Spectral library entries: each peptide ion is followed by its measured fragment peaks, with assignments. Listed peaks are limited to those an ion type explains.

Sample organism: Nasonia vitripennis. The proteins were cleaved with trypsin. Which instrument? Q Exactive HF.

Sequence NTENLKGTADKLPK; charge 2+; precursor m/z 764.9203
244.165 (100%) y(2)
129.102 (50%) y(1)-H2O
1285.676 (40%) b(12)
756.422 (24%) prec-H2O++ M+1
829.483 (24%) y(8)
226.155 (20%) y(2)-H2O
1267.663 (20%) b(12)-H2O
755.916 (18%) prec-H2O++
216.097 (16%) b(2)
572.262 (16%) b(5)
1044.502 (14%) b(10)
957.568 (14%) y(9)
147.113 (13%) y(1)
459.183 (8%) b(4)
485.342 (8%) y(4)
643.338 (6%) b(12)++
1172.590 (5%) b(11)
357.250 (5%) y(3)
657.381 (5%) y(12)++
634.840 (5%) b(12)-NH3++
130.086 (4%) y(1)-NH3
ID confidence: 99%